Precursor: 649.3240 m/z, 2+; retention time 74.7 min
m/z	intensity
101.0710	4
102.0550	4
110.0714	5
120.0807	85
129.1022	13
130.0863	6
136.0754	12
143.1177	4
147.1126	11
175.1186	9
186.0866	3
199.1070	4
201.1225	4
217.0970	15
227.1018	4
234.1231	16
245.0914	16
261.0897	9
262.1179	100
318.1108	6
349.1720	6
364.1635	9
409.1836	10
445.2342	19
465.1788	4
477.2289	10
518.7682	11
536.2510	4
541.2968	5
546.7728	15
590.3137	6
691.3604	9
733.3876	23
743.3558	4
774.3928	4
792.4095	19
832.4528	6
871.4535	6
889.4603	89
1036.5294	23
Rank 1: FNFPTTLQSDK - very high
Molecular formula: C59H88N14O19; Calculated monoisotopic mass: 1296.6350 Da; Explained intensity: 73%; Bonds covered: 8 of 10; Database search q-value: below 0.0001; Protein match: Polysaccharide lyase (Mp_4g01700, A0AAF6B594); Protein positions: 252-262
Matched peaks: 101.0710 [immonium Q] | 120.0807 [immonium F] | 129.1022 [y1-H2O] | 130.0863 [y1-NH3] | 147.1126 [y1] | 199.1070 [internal PT] | 234.1231 [a2] | 245.0914 [b2-NH3] | 262.1179 [b2] | 349.1720 [y3] | 409.1836 [b3] | 445.2342 [y8^2] | 477.2289 [y4] | 518.7682 [y9^2] | 541.2968 [internal PTTLQ] | 590.3137 [y5] | 691.3604 [y6] | 774.3928 [y7-H2O] | 792.4095 [y7] | 871.4535 [y8-H2O] | 889.4603 [y8]

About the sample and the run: The material is from Marchantia polymorpha. Conditions of this sample: run type: fraction series; material: thallus with rhizoids; pooled conditions: Tak-1, Tak-2, Mpfer-1, Mpmri-1; extract: strong cation exchange fractionation; fraction: SCX fraction 8. The digesting enzyme was trypsin. Measured on Q Exactive Plus (HCD).